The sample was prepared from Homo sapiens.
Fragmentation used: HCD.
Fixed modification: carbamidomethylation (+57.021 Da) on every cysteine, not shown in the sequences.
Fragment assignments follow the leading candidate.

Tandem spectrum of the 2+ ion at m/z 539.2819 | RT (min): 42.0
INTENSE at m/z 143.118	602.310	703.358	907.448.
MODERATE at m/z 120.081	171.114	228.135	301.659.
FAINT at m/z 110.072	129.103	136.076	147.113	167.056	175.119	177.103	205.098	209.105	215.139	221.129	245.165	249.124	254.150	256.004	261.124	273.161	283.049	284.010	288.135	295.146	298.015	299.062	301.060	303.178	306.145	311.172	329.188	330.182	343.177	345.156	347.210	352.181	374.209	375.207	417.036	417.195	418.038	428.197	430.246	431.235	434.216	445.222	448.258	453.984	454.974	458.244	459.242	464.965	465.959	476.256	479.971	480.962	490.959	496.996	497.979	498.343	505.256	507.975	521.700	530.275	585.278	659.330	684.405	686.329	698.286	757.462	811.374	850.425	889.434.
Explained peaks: {"y1 +R": 175.12, "y2 +Q": 303.18, "y3 +M": 434.22, "y4 +A": 505.26, "y5 +P": 602.31, "y5 2+": 301.66, "y6 +T": 703.36, "y6 2+": 352.18, "y7 +F": 850.43, "y8 +G": 907.45, "b2 +GL": 171.11, "b3 +G": 228.14, "b4 +F": 375.21, "b5 +T": 476.26, "y3-NH3": 417.20, "y5-NH3": 585.28, "y6-NH3": 686.33, "y6-H2O 2+": 343.18, "y8-H2O": 889.43, "y8-H2O 2+": 445.22, "b5-H2O": 458.24, "a2": 143.12, "a4": 347.21, "a5": 448.26, "precursor-H2O 2+": 530.28, "internal GF-CO": 177.10, "internal GF": 205.10, "internal FT-CO": 221.13, "internal FT": 249.12, "internal GFT-H2O": 288.14, "internal GFT": 306.15, "internal PAMQ": 428.20, "F immonium": 120.08}
Peptide: GLGFTPAMQR
ID confidence: very strong
Other possibilities: none found
Mods: none | Formula: C47H76N14O13S | Bonds covered: 8 of 9 | Residues the ladder does not order: G1-L2